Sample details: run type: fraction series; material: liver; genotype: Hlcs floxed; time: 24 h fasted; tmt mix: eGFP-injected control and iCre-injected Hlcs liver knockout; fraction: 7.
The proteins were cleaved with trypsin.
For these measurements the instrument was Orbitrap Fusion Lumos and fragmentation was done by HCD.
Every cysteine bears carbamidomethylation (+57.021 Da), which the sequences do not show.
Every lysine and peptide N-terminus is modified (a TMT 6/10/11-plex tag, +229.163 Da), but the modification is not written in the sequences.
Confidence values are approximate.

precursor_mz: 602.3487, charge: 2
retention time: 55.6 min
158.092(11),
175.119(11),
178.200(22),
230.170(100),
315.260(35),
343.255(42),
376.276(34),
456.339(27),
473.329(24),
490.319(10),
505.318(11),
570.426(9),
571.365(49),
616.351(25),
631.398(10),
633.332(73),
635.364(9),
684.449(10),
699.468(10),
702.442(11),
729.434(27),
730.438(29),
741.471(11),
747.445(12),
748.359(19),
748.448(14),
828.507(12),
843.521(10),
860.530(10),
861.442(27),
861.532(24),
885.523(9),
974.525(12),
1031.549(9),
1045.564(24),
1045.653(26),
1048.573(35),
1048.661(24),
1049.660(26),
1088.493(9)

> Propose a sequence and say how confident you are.
ILDLGSGSGR, almost certain

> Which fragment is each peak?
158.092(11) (y1-NH3+),
175.119(11) (y1+),
178.200(22) (none),
230.170(100) (tag ion),
315.260(35) (a1+),
343.255(42) (b1+),
376.276(34) (none),
456.339(27) (b2+),
473.329(24) (none),
490.319(10) (none),
505.318(11) (none),
570.426(9) (none),
571.365(49) (b3+),
616.351(25) (none),
631.398(10) (none),
633.332(73) (y7+),
635.364(9) (none),
684.449(10) (b4+),
699.468(10) (none),
702.442(11) (none),
729.434(27) (none),
730.438(29) (none),
741.471(11) (b5+),
747.445(12) (none),
748.359(19) (y8+),
748.448(14) (none),
828.507(12) (b6+),
843.521(10) (none),
860.530(10) (none),
861.442(27) (y9+),
861.532(24) (none),
885.523(9) (b7+),
974.525(12) (none),
1031.549(9) (none),
1045.564(24) (none),
1045.653(26) (none),
1048.573(35) (none),
1048.661(24) (none),
1049.660(26) (none),
1088.493(9) (none)

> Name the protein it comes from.
Arsenite methyltransferase (As3mt, Q91WU5), residues 75 to 84.

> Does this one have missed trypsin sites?
No.

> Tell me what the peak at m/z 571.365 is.
The peak at m/z 571.365 comes from b3+, that is, the first 3 residues (ILD), charge 1+.

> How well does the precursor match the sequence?
Error +0.5 ppm vs. calculated m/z 602.3484.